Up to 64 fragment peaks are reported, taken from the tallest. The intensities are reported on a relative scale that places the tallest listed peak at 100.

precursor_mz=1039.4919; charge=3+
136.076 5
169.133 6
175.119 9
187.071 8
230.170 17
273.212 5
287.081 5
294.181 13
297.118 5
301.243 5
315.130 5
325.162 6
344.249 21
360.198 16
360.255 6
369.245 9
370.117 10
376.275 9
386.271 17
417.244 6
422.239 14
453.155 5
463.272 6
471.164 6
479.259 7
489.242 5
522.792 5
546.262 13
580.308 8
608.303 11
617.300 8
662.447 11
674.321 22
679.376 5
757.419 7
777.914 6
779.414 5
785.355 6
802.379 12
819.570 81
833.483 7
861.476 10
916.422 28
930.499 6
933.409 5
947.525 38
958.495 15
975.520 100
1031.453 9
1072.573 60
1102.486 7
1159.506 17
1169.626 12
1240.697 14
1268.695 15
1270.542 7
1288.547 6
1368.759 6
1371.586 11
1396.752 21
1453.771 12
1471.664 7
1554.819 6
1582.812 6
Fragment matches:
175.119: y1
360.198: y3
489.242: y4
546.262: y5
617.300: y6
674.321: y7
802.379: y8
916.422: y9
1031.453: y10
1102.486: y11
1159.506: y12
1288.547: y13
386.271: b1
861.476: b5
975.520: b6
1072.573: b7
1169.626: b8
1268.695: b9
1396.752: b10
1453.771: b11
1582.812: b12
785.355: y8-NH3
1270.542: y13-H2O
1371.586: y14-CH4SO
757.419: b4-NH3
422.239: b5-H2O++
958.495: b6-NH3
479.259: b6-H2O++
833.483: a5
947.525: a6
1240.697: a9
1368.759: a10
1554.819: a12
187.071: GE internal
294.181: PPV internal
297.118: QGE-H2O internal
315.130: QGE internal
608.303: PPVQGE internal
136.076: immonium Y
230.170: tag ion
Proposed sequence: (tmt)-RPQYSNPPVQGEVM(ox)EGADNQGAGEQGR (99%)
Mods: a TMT 6/10/11-plex tag on the N-terminus and oxidation on M14
Chemical formula: C125[13C]4H203N40[15N]O47S
Calculated mass: 3115.4580 Da
Precursor error: -1.3 ppm
Explained intensity: 71%
Cleavages seen: 21 of 26
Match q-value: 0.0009
From protein: Y-box-binding protein 1 (Ybx1, P62960)
Protein positions: 203-229
Protein's organism: Mus musculus
Neutral mass: 3115.454 Da
Order not shown by the fragments: P2-S5, V13-M14, Q25-G26

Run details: Sampled organism(s): Mus musculus. Ex vivo enhanced RNA interactome capture (eRIC) was used to define the RNA-bound proteomes of mouse brain, kidney and liver, comparing UV-crosslinked organ cryosections with non-crosslinked controls and with the total proteome input. Cleaved with trypsin. Mass spectrometer used: Orbitrap Fusion Lumos.